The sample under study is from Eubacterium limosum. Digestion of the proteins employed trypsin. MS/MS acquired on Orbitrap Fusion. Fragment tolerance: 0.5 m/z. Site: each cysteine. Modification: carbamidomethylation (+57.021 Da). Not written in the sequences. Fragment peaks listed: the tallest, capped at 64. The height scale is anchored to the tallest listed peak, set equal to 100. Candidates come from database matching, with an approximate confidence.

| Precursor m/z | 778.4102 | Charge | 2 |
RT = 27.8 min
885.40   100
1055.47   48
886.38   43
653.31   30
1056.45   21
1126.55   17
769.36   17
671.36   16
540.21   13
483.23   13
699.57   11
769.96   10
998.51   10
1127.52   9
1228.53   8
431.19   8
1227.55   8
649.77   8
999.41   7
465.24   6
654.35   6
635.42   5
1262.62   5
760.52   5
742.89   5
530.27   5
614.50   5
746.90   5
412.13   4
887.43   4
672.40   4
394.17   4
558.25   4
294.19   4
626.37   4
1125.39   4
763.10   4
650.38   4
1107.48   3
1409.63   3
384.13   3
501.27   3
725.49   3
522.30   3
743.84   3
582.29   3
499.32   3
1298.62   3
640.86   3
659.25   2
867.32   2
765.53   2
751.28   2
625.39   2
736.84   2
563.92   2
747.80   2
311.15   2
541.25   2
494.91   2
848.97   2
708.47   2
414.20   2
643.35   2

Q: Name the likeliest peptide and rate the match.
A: SAVATAGLPEEVHFK - high, 99%

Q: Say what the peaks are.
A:
294.19 y(2)
311.15 b(4)-H2O
412.13 b(5)-H2O
414.20 y(3)-NH3
431.19 y(3)
483.23 b(6)-H2O
501.27 b(6)
530.27 y(4)
540.21 b(7)-H2O
541.25 b(7)-H2O isotope
558.25 b(7)
563.92 y(10)^2+
643.35 a(8)
649.77 y(12)^2+
653.31 b(8)-H2O
654.35 b(8)-H2O isotope
659.25 y(5)
671.36 b(8)
672.40 b(8) isotope
699.57 y(13)^2+
769.36 prec-H2O^2+
867.32 y(7)-H2O
885.40 y(7)
886.38 y(7) isotope
998.51 y(8)
999.41 y(8) isotope
1055.47 y(9)
1056.45 y(9) isotope
1107.48 b(12)-H2O
1126.55 y(10)
1127.52 y(10) isotope
1227.55 y(11)
1262.62 b(13)
1298.62 y(12)
1409.63 b(14)

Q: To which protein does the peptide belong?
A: Uncharacterized protein (B2M23_11055, A0AAC9W3M9), residues 261 to 275; number of other genes with the same peptide: 2.

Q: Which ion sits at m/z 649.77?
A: m/z 649.77 is assigned as y(12)^2+, that is, the last 12 residues (ATAGLPEEVHFK), charge 2+.

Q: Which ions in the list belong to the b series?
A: b6, b7, b8, b13 and b14.